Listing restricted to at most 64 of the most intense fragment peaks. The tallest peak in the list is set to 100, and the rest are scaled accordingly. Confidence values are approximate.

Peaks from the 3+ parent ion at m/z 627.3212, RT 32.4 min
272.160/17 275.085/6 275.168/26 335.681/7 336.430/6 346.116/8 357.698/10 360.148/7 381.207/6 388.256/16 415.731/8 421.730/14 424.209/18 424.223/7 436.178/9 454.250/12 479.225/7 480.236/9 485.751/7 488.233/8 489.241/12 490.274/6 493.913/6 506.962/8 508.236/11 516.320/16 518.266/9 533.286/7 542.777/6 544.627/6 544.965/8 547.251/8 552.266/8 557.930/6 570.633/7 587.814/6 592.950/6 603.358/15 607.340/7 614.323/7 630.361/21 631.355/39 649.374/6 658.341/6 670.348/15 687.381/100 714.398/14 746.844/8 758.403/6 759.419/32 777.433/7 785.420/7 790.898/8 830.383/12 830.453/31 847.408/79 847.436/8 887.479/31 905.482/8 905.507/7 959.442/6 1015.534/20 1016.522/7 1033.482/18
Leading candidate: (+57.02)-EIVHIQAGQC(+57.02)GNQIGAK - speculative; else (+57.02)-EIVHLQAGQC(+57.02)GNQIGAK - speculative; else E(+57.02)IVHIQAGQC(+57.02)GNQIGAK - speculative
Ions assigned for the leading candidate: 272.160: a2 | 275.168: y3 | 335.681: y7-17^2 | 346.116: GQC(+57.02) internal | 381.207: b3-18 | 388.256: y4 | 415.731: b7-18^2 | 424.209: y8^2 | 488.233: y9^2 | 508.236: y10-17^2 | 516.320: y5 | 518.266: b4-18 | 552.266: y11^2 | 630.361: y6 | 631.355: b5-18 | 649.374: b5 | 670.348: y7-17 | 687.381: y7 | 746.844: b13^2 | 759.419: b6-18 | 777.433: b6 | 790.898: y15^2 | 830.383: y8-17 | 830.453: b7-18 | 847.408: y8 | 847.436: y16^2 | 887.479: b8-18 | 905.482: b8 | 1015.534: b9-18 | 1016.522: b9-17

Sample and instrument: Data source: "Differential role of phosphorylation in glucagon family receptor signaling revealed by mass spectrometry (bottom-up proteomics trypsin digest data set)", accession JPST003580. This sample is of Homo sapiens origin. Recorded for this sample: strain: FreeStyle 293-F; material: cells; treatment: GIP (1-42); dose: 1 µM; time: 10 min. For digestion, trypsin was used.